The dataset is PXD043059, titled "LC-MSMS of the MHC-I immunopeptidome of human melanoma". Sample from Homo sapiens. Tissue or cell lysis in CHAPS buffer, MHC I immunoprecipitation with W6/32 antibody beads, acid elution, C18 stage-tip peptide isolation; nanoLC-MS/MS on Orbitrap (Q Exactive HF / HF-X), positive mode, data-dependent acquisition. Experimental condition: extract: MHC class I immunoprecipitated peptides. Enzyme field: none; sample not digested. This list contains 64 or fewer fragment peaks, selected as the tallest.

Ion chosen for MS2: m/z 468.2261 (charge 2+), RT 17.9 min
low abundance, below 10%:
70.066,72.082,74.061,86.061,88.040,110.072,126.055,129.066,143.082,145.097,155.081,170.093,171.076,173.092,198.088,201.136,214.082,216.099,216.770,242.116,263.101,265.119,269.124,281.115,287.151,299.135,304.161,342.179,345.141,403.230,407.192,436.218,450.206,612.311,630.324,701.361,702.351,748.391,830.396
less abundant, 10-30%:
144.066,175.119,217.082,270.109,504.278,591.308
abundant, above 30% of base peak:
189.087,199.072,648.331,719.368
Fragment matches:
175.119 y1 +R
304.161 y2 +E
403.230 y3 +V
504.278 y4 +T
591.308 y5 +S
648.331 y6 +G
719.368 y7 +A
217.082 b2 +DT
345.141 b4 +AG
287.151 y5-H2O++
630.324 y6-H2O
701.361 y7-H2O
199.072 b2-H2O
270.109 b3-H2O
88.040 a1
189.087 a2
129.066 int AG
145.097 int TA-CO
155.081 int TA-H2O
173.092 int TA
198.088 int AGS-H2O
216.099 int AGS
72.082 immonium V
74.061 immonium T
First choice: DTAGSTVER
ID confidence: 99%
PTMs: none
Calculated mass: 934.4356 Da
Error: +2.2 ppm
Matched intensity: 84%
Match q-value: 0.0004
Organism: Homo sapiens
Stretches of unproven order: D1-T2